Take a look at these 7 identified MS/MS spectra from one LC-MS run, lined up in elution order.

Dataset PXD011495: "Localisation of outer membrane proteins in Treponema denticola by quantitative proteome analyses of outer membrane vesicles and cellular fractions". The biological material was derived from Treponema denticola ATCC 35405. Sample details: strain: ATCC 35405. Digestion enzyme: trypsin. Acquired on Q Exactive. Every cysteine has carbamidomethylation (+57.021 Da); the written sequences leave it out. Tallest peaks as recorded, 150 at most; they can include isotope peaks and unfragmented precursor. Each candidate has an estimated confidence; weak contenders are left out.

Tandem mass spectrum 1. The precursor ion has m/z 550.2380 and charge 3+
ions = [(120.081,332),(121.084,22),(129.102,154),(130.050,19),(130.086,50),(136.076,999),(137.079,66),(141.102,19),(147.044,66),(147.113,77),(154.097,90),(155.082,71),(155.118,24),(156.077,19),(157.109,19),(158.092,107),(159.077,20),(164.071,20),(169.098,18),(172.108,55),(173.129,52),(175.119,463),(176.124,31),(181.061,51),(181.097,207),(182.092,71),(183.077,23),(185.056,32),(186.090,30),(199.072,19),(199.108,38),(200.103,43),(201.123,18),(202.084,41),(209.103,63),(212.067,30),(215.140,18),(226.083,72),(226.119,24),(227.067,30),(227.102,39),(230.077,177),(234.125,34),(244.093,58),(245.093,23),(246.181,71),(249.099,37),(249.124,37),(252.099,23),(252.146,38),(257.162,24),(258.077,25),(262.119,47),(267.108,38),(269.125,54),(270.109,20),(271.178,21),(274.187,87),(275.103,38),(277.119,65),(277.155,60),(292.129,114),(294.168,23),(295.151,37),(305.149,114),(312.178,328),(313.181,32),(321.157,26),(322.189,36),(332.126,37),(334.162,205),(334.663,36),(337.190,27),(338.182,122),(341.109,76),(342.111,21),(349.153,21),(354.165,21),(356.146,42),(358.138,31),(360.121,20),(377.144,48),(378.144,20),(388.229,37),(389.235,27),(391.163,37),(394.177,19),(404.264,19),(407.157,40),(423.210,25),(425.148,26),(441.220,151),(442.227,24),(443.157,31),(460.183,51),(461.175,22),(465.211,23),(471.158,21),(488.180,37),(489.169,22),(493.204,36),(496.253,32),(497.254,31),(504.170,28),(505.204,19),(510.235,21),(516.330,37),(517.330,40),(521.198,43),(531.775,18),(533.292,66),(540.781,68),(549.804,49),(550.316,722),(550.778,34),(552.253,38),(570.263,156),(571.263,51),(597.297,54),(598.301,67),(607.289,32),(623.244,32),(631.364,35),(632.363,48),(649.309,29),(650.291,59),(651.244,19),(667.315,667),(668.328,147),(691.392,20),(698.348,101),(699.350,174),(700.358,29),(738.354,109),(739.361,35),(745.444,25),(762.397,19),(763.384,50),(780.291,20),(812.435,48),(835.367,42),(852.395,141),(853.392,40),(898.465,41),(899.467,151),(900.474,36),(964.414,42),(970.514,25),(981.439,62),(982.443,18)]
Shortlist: {"YQDNFENAPEEHR": "99%"}
Assigned peaks:
ion	m/z
imm F	120.081
imm F 13C	121.084
imm Y	136.076
imm Y 13C	137.079
internal AP-CO	141.102
y1-H2O	157.109
y1-NH3	158.092
internal AP	169.098
y1	175.119
y1 13C	176.124
internal PE-CO	199.108
internal DN-CO	202.084
internal PE	227.102
internal DN	230.077
internal NF-CO	234.125
internal QD	244.093
internal EH-H2O	249.099
internal NF	262.119
internal EH	267.108
b2-NH3	275.103
y4-NH3^2	277.119
b2	292.129
y2-H2O	294.168
y2-NH3	295.151
y2	312.178
y2 13C	313.181
y5^2	334.162
y5^2 13C	334.663
internal PEE	356.146
internal QDN	358.138
internal DNF	377.144
internal DNF 13C	378.144
internal NFE	391.163
b3	407.157
y3-H2O	423.210
y3	441.220
y3 13C	442.227
a4	493.204
b4-NH3	504.170
internal QDNF	505.204
b4	521.198
y4-H2O	552.253
y4	570.263
y4 13C	571.263
y5-H2O	649.309
y5-NH3	650.291
b5-NH3	651.244
y5	667.315
y6	738.354
y6 13C	739.361
b6-NH3	780.291
y7-NH3	835.367
y7	852.395
y7 13C	853.392
y8-NH3	964.414
y8	981.439
y8 13C	982.443

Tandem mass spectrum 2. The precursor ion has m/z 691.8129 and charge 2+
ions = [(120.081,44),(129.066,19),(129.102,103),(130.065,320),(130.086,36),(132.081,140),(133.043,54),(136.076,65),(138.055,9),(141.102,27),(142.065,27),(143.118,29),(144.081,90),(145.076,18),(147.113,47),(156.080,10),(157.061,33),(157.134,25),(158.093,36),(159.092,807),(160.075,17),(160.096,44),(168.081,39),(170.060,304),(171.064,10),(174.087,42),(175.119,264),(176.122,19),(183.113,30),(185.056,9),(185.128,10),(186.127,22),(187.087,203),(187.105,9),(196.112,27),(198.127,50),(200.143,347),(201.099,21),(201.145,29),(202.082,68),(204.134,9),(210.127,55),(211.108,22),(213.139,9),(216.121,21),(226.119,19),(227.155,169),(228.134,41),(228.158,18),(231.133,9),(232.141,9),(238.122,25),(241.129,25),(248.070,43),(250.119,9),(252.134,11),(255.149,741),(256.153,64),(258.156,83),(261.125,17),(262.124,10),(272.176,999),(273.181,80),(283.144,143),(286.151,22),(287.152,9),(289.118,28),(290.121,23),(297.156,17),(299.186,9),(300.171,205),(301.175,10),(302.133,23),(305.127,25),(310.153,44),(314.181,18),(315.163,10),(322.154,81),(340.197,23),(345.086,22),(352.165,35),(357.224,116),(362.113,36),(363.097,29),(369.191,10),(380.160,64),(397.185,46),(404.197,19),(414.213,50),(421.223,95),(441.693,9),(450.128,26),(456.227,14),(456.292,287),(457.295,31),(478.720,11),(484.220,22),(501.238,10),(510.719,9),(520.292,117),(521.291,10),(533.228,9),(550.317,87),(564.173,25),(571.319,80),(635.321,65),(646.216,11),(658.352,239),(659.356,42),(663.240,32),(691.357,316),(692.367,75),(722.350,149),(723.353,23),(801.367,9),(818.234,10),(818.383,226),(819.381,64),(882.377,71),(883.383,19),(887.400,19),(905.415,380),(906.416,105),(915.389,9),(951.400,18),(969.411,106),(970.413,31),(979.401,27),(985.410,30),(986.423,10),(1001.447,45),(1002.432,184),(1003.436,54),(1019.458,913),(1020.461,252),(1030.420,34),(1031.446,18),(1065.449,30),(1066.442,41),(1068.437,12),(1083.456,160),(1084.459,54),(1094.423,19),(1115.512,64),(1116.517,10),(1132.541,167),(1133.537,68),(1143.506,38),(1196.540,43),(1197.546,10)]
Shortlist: {"WLNSCSDVVM[+15.9949]R": "99%"}
Assigned peaks:
ion	m/z
imm C(cam)	133.043
y1-NH3	158.093
imm W	159.092
imm W 13C	160.096
y1	175.119
y1 13C	176.122
y2-CH4SO	258.156
a2	272.176
a2 13C	273.181
b2	300.171
b2 13C	301.175
internal SDV	302.133
y2-NH3	305.127
y2	322.154
internal CSD-H2O	345.086
y3-CH4SO	357.224
internal NSC	362.113
internal CSD	363.097
b3-NH3	397.185
y3-NH3	404.197
b3	414.213
y3	421.223
y7^2	441.693
internal SCSD	450.128
y4-CH4SO	456.292
y4-CH4SO 13C	457.295
b4-NH3	484.220
y4	520.292
y4 13C	521.291
y9-H2O^2	533.228
y5-CH4SO	571.319
y5	635.321
y6-CH4SO	658.352
y6-CH4SO 13C	659.356
y6	722.350
y6 13C	723.353
y7-CH4SO	818.383
y7-CH4SO 13C	819.381
y7	882.377
y7 13C	883.383
y8-CH4SO	905.415
y8-CH4SO 13C	906.416
y8-H2O	951.400
y8	969.411
y8 13C	970.413
y9-CH4SO	1019.458
y9-CH4SO 13C	1020.461
y9-H2O	1065.449
y9	1083.456
y9 13C	1084.459
y10-CH4SO	1132.541
y10-CH4SO 13C	1133.537
y10	1196.540
y10 13C	1197.546

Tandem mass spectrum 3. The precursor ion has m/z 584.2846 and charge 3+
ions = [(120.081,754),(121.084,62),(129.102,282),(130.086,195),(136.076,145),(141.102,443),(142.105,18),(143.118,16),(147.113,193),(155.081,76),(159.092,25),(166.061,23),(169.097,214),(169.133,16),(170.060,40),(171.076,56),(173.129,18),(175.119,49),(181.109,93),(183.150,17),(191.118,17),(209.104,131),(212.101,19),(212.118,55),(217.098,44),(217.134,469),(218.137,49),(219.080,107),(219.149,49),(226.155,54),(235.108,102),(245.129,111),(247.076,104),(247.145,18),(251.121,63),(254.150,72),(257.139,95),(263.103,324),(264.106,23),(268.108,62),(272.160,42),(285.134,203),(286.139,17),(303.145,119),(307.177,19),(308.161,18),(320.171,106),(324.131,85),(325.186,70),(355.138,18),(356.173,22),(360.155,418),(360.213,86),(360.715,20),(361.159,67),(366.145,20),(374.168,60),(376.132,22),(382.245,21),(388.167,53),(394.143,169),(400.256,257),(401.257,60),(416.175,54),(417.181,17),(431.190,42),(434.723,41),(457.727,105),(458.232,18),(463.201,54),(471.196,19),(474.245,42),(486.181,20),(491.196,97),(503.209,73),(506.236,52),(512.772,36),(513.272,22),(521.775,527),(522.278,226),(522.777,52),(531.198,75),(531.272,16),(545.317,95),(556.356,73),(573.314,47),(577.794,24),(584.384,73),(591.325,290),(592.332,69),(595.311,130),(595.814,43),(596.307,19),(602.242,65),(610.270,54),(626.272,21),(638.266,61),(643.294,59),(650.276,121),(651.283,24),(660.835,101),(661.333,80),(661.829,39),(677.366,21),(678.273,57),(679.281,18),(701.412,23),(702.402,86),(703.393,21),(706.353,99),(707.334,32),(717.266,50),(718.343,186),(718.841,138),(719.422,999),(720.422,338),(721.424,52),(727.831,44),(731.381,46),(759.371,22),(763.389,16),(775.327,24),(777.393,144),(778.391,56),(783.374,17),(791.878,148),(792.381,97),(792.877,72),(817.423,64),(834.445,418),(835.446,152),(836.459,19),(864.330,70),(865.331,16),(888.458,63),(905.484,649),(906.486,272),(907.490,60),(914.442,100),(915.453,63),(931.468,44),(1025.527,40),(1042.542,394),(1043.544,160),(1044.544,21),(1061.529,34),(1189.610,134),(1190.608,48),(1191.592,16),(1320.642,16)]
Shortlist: {"APFDMFHADYRPGVK": "99%"}
Assigned peaks:
ion	m/z
imm F	120.081
imm F 13C	121.084
y1-H2O	129.102
y1-NH3	130.086
imm Y	136.076
a2	141.102
a2 13C	142.105
y1	147.113
internal PG	155.081
b2	169.097
internal HA-CO	181.109
internal HA	209.104
internal PF-CO	217.134
internal PF-CO 13C	218.137
internal DM-CO	219.080
internal FD-CO	235.108
internal PF	245.129
internal DM	247.076
internal PGV	254.150
internal FH-CO	257.139
internal FD	263.103
internal FD 13C	264.106
internal FH	285.134
internal FH 13C	286.139
internal YR	320.171
internal HAD	324.131
internal FHA	356.173
internal PFD	360.155
y6^2	360.213
y6^2 13C	360.715
internal PFD 13C	361.159
y4-H2O	382.245
internal FDM	394.143
y4	400.256
y4 13C	401.257
internal MFH	416.175
internal MFH 13C	417.181
b4	431.190
internal FHAD	471.196
internal YRPG	474.245
internal PFDM	491.196
internal ADYR	506.236
y9-H2O^2	512.772
y9-H2O^2 13C	513.272
y9^2	521.775
y9^2 13C	522.278
y9^2 13C2	522.777
y5	556.356
y10^2	595.311
y10^2 13C	595.814
internal PFDMF	638.266
y11^2	660.835
y11^2 13C	661.333
y11^2 13C2	661.829
y12^2	718.343
y12^2 13C	718.841
y6	719.422
y6 13C	720.422
y6 13C2	721.424
internal PFDMFH	775.327
y13^2	791.878
y13^2 13C	792.381
y13^2 13C2	792.877
y7-NH3	817.423
y7	834.445
y7 13C	835.446
y8-NH3	888.458
y8	905.484
y8 13C	906.486
y8 13C2	907.490
y9-NH3	1025.527
y9	1042.542
y9 13C	1043.544
y9 13C2	1044.544
y10	1189.610
y10 13C	1190.608
y11	1320.642

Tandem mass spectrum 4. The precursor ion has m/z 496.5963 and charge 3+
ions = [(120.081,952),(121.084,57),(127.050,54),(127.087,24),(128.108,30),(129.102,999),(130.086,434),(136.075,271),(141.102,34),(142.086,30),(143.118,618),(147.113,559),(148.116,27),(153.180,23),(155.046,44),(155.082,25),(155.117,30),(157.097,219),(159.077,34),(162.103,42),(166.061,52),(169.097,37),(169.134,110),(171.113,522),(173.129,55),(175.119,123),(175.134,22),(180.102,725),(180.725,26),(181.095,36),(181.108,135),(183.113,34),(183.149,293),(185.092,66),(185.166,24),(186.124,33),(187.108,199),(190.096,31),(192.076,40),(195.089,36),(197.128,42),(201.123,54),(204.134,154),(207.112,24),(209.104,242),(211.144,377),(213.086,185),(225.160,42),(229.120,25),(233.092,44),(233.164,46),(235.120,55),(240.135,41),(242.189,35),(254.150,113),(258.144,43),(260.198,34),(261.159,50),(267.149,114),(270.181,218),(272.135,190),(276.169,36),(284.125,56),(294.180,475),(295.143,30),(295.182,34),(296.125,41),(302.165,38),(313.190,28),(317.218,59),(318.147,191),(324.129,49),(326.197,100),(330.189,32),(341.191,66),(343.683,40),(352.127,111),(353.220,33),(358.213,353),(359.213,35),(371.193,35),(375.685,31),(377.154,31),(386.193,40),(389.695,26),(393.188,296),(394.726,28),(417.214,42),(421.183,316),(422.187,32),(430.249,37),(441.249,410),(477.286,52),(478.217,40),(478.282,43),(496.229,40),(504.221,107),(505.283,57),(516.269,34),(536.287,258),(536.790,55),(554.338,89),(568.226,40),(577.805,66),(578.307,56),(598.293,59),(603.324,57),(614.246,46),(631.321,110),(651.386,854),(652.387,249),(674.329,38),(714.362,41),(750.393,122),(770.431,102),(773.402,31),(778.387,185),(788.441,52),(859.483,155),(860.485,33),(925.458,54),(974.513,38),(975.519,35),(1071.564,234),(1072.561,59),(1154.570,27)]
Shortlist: {"VGLM[+15.9949]PDAHPLFFK": "99%"}
Assigned peaks:
ion	m/z
imm F	120.081
imm F 13C	121.084
a2	129.102
y1-NH3	130.086
internal GL-CO	143.118
y1	147.113
y1 13C	148.116
b2	157.097
internal GL	171.113
internal AH-CO	181.108
internal PL-CO	183.149
internal PD-CO	185.092
internal AH	209.104
internal PL	211.144
internal PD	213.086
internal LF-CO	233.164
internal HP	235.120
a3	242.189
internal LF	261.159
internal FF-CO	267.149
b3	270.181
y2-H2O	276.169
internal PDA	284.125
y2	294.180
internal FF	295.143
y2 13C	295.182
internal GLM[+15.9949]	318.147
internal DAH	324.129
y5^2	326.197
b4-CH4SO	353.220
internal PLF	358.213
internal PLF 13C	359.213
y6^2	394.726
b4	417.214
internal PDAH	421.183
internal PDAH 13C	422.187
y7^2	430.249
y3	441.249
internal PLFF	505.283
y9^2	536.287
y9^2 13C	536.790
y4	554.338
internal PDAHPL	631.321
y5	651.386
y5 13C	652.387
y6	788.441
y7	859.483
y7 13C	860.485
y8	974.513
y8 13C	975.519
y9	1071.564
y9 13C	1072.561

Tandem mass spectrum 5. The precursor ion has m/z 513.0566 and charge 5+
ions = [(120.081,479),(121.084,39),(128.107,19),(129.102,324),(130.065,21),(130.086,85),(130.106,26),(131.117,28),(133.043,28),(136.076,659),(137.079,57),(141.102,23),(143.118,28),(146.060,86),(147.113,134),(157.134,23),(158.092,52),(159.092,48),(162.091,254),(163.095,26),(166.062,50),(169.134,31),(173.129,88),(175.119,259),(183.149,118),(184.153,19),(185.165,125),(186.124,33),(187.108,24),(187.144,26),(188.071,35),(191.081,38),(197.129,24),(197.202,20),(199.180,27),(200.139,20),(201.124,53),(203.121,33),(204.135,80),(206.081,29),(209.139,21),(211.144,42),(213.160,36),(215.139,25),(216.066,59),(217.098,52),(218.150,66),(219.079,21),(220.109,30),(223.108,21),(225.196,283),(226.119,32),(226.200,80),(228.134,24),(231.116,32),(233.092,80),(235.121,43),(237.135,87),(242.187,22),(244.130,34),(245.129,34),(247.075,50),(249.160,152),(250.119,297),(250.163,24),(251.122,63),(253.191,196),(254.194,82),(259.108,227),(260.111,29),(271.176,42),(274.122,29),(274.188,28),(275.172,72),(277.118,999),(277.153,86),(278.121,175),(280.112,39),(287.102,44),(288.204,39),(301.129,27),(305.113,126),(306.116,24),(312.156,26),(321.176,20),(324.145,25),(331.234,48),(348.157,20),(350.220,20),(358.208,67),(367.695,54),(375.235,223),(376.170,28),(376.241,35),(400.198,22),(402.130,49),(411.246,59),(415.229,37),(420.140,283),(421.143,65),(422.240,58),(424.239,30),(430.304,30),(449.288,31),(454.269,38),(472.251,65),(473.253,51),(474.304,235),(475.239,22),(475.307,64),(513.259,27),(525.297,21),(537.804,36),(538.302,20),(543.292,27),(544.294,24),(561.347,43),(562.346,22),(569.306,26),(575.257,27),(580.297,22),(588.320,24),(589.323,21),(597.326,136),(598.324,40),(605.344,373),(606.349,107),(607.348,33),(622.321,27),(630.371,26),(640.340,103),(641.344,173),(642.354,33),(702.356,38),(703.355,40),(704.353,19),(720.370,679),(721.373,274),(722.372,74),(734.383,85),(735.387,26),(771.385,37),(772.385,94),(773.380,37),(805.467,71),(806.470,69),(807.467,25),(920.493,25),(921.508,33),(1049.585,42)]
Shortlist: {"YIICFPPHQDSEGGLLHWHVR": "99%"}
Assigned peaks:
ion	m/z
imm F	120.081
imm F 13C	121.084
imm C(cam)	133.043
imm Y	136.076
imm Y 13C	137.079
y1-NH3	158.092
imm W	159.092
y1	175.119
internal GGL	228.134
a2	249.160
a2 13C	250.163
y2	274.188
b2	277.153
y5^2	367.695
y3	411.246
y6^2	424.239
y9^2	537.804
y9^2 13C	538.302
internal PPHQD	575.257
y4-NH3	580.297
y4	597.326
y4 13C	598.324
y16^3	622.321
y12^2	703.355
y5	734.383
y5 13C	735.387

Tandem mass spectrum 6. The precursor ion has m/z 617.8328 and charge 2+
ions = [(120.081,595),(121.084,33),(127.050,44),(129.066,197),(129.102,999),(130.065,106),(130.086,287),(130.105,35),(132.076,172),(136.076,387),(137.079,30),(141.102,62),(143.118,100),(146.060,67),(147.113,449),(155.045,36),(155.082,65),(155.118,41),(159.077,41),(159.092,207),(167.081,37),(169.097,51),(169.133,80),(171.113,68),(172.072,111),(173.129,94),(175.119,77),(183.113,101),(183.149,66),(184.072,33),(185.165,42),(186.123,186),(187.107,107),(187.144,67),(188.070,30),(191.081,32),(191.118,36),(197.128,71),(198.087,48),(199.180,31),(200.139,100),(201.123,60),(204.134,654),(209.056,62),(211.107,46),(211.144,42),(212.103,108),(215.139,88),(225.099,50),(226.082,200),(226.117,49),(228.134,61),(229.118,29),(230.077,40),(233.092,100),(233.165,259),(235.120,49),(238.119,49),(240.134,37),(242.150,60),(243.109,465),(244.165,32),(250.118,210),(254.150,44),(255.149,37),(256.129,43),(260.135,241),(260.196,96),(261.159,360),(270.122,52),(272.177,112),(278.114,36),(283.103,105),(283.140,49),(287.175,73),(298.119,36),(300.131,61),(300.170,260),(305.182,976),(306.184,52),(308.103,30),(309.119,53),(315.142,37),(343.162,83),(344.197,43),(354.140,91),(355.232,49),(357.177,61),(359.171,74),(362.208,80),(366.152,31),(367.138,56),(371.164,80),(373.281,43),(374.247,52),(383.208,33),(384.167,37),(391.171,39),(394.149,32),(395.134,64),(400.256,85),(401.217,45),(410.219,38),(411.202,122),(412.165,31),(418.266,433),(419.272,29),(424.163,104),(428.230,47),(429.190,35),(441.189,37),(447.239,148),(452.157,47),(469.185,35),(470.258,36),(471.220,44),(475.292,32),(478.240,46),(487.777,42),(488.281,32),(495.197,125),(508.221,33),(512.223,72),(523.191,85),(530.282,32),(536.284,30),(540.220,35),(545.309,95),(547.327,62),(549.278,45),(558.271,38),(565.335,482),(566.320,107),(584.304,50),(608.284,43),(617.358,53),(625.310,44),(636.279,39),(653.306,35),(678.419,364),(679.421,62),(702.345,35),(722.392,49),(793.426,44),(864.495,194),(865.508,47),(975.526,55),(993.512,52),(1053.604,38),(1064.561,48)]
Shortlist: {"AGNQWLFLTGK": "99%"}
Assigned peaks:
ion	m/z
imm F	120.081
imm F 13C	121.084
b2	129.066
y1-H2O	129.102
y1-NH3	130.086
y1-H2O 13C	130.105
y1	147.113
internal TG	159.077
imm W	159.092
internal GN	172.072
y2-H2O	186.123
y2-NH3	187.107
internal LT-CO	187.144
internal LT-H2O	197.128
y2	204.134
internal LT	215.139
b3-H2O	225.099
b3-NH3	226.082
internal LF-CO	233.165
b3	243.109
internal LF	261.159
internal WL-CO	272.177
y3-H2O	287.175
internal GNQ	300.131
internal WL	300.170
y3	305.182
y3 13C	306.184
internal FLT-H2O	344.197
b4-NH3	354.140
internal FLT	362.208
b4	371.164
internal LFL	374.247
y4-H2O	400.256
y4	418.266
y4 13C	419.272
internal QWL	428.230
internal NQW	429.190
internal WLF	447.239
internal LFLT	475.292
y8-H2O^2	487.777
y8-H2O^2 13C	488.281
b5-NH3	540.220
y5-H2O	547.327
y5	565.335
b6-NH3	653.306
y6	678.419
y6 13C	679.421
y7	864.495
y8-NH3	975.526

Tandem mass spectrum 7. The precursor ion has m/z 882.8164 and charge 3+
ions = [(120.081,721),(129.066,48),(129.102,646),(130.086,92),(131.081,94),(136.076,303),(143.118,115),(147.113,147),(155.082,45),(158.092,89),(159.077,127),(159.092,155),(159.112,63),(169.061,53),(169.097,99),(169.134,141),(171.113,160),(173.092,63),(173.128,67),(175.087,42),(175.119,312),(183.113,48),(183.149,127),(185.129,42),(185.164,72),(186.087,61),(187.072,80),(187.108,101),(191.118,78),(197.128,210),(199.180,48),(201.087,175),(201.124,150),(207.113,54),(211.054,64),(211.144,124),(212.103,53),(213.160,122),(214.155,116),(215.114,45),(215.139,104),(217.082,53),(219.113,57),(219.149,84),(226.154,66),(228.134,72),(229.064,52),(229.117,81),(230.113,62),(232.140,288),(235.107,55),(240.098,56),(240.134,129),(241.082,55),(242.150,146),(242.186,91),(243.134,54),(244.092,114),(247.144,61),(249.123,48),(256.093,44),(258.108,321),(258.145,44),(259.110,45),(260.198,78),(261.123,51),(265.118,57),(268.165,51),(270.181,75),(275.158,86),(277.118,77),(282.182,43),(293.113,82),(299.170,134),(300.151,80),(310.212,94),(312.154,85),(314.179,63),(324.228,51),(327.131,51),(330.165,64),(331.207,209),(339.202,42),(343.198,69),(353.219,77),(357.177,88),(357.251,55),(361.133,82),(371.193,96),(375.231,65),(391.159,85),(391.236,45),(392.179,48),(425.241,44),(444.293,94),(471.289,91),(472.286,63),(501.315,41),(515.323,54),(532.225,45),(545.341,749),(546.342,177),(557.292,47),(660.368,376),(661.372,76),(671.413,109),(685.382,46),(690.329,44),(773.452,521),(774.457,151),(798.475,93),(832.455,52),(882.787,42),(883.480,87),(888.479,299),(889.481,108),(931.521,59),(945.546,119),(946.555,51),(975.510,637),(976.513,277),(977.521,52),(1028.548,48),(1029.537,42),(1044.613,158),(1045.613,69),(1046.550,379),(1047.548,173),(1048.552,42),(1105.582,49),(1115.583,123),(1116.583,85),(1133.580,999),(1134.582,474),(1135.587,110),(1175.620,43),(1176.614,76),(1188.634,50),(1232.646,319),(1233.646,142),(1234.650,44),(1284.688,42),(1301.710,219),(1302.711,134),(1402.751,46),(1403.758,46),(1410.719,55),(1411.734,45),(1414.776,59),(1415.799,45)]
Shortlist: {"IKLSLNEFVAEGLVSASDIDTIVGR": "98%"}
Assigned peaks:
ion	m/z
imm F	120.081
internal SA-CO	131.081
internal VA-CO	143.118
y1-NH3	158.092
internal SA	159.077
internal VS-CO	159.112
internal EG-H2O	169.061
internal VS-H2O	169.097
b3-H2O^2	169.134
internal VA	171.113
internal AE-CO	173.092
internal LS-CO	173.128
y1	175.119
internal LS-H2O	183.113
internal LV-CO	185.164
internal EG	187.072
internal VS	187.108
internal TI-H2O	197.128
internal AE	201.087
internal LS	201.124
internal LV	213.160
y2-NH3	215.114
internal TI	215.139
internal DT	217.082
internal FV-CO	219.149
internal LN	228.134
internal DI	229.117
y2	232.140
internal AEG-H2O	240.098
internal VSA-H2O	240.134
b2	242.186
internal NE	244.092
internal FV	247.144
internal EF-CO	249.123
internal AEG	258.108
internal VSA	258.145
internal EF-H2O	259.110
internal GLV	270.181
internal EF	277.118
internal IDT-H2O	312.154
y3-NH3	314.179
internal IDT	330.165
y3	331.207
internal LNE	357.177
internal SASD	361.133
internal AEGL	371.193
internal NEF	391.159
y4	444.293
y5	545.341
y5 13C	546.342
y6	660.368
y6 13C	661.372
y7	773.452
y7 13C	774.457
b7	798.475
y8	888.479
y8 13C	889.481
b8	945.546
b8 13C	946.555
y9	975.510
y9 13C	976.513
y9 13C2	977.521
b9	1044.613
b9 13C	1045.613
y10	1046.550
y10 13C	1047.548
y10 13C2	1048.552
y11	1133.580
y11 13C	1134.582
y11 13C2	1135.587
y12	1232.646
y12 13C	1233.646
y12 13C2	1234.650
b12-NH3	1284.688
b12	1301.710
b12 13C	1302.711
y14	1402.751
y14 13C	1403.758